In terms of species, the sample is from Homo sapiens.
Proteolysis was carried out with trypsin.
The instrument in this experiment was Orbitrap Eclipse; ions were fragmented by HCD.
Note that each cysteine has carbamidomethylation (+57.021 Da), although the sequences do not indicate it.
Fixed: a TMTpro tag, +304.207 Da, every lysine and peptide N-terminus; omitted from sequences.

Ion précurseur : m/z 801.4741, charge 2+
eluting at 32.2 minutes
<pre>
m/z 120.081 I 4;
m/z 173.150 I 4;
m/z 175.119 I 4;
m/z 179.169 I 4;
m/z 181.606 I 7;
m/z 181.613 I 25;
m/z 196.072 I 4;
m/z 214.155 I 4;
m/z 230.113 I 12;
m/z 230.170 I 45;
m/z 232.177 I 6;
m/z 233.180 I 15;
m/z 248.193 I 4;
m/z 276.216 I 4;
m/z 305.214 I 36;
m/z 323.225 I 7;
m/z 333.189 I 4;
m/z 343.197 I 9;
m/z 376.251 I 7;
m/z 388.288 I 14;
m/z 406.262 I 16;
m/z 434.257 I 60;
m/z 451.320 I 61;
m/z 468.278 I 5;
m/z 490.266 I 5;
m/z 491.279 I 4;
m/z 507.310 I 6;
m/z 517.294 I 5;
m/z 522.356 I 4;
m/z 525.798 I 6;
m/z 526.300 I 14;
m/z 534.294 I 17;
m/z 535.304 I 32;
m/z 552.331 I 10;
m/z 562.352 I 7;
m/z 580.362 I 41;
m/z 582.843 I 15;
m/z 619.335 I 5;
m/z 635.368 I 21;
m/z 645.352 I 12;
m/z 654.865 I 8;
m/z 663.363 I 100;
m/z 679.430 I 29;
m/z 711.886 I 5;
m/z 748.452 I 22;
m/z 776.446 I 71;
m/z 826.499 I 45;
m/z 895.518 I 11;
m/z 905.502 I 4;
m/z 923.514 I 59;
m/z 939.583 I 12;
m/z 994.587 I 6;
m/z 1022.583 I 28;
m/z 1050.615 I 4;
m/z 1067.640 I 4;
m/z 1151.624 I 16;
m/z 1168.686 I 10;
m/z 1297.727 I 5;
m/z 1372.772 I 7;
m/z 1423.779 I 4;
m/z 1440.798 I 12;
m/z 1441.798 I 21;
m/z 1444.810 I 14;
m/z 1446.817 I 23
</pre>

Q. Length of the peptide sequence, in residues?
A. 8 residues in total.

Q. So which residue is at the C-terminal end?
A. Lysine (K)

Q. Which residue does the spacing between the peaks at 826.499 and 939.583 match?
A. Difference 113.084, in line with leucine or isoleucine (L/I) (residue mass 113.084).

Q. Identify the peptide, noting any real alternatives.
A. ETQIFVEK (99%)

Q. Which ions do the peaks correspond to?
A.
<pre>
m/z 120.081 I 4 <imm. F>;
m/z 173.150 I 4 <none>;
m/z 175.119 I 4 <none>;
m/z 179.169 I 4 <none>;
m/z 181.606 I 7 <none>;
m/z 181.613 I 25 <none>;
m/z 196.072 I 4 <none>;
m/z 214.155 I 4 <none>;
m/z 230.113 I 12 <int(TQ)>;
m/z 230.170 I 45 <none>;
m/z 232.177 I 6 <none>;
m/z 233.180 I 15 <none>;
m/z 248.193 I 4 <none>;
m/z 276.216 I 4 <none>;
m/z 305.214 I 36 <whole tag>;
m/z 323.225 I 7 <none>;
m/z 333.189 I 4 <none>;
m/z 343.197 I 9 <int(TQI)>;
m/z 376.251 I 7 <none>;
m/z 388.288 I 14 <none>;
m/z 406.262 I 16 <a1>;
m/z 434.257 I 60 <b1>;
m/z 451.320 I 61 <y1>;
m/z 468.278 I 5 <none>;
m/z 490.266 I 5 <int(TQIF)>;
m/z 491.279 I 4 <none>;
m/z 507.310 I 6 <a2>;
m/z 517.294 I 5 <b2-18>;
m/z 522.356 I 4 <none>;
m/z 525.798 I 6 <none>;
m/z 526.300 I 14 <none>;
m/z 534.294 I 17 <none>;
m/z 535.304 I 32 <b2>;
m/z 552.331 I 10 <none>;
m/z 562.352 I 7 <y2-18>;
m/z 580.362 I 41 <y2>;
m/z 582.843 I 15 <none>;
m/z 619.335 I 5 <none>;
m/z 635.368 I 21 <a3>;
m/z 645.352 I 12 <b3-18>;
m/z 654.865 I 8 <none>;
m/z 663.363 I 100 <b3>;
m/z 679.430 I 29 <y3>;
m/z 711.886 I 5 <none>;
m/z 748.452 I 22 <a4>;
m/z 776.446 I 71 <b4>;
m/z 826.499 I 45 <y4>;
m/z 895.518 I 11 <a5>;
m/z 905.502 I 4 <b5-18>;
m/z 923.514 I 59 <b5>;
m/z 939.583 I 12 <y5>;
m/z 994.587 I 6 <a6>;
m/z 1022.583 I 28 <b6>;
m/z 1050.615 I 4 <y6-17>;
m/z 1067.640 I 4 <y6>;
m/z 1151.624 I 16 <b7>;
m/z 1168.686 I 10 <y7>;
m/z 1297.727 I 5 <none>;
m/z 1372.772 I 7 <none>;
m/z 1423.779 I 4 <none>;
m/z 1440.798 I 12 <none>;
m/z 1441.798 I 21 <none>;
m/z 1444.810 I 14 <none>;
m/z 1446.817 I 23 <none>
</pre>